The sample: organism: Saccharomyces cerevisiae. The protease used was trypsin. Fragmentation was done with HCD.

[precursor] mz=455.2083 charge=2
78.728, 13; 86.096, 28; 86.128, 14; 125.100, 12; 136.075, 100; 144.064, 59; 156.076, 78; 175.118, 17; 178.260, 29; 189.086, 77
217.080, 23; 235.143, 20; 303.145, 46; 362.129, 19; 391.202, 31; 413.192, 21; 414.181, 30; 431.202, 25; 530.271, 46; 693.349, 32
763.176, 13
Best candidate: DTYVQFH
Assignment confidence: confident
Other contenders: none close
Calculated mass: 908.4028 Da | Precursor error: -0.9 ppm | Share of listed intensity explained: 63% | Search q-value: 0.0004 | Specificity: one end was not made by the enzyme
Annotated peaks:
- imm(Y), 136.075
- y1, 156.076
- a2, 189.086
- b2, 217.080
- y2, 303.145
- b3-H2O, 362.129
- y3-H2O, 413.192
- y3-NH3, 414.181
- y3, 431.202
- y4, 530.271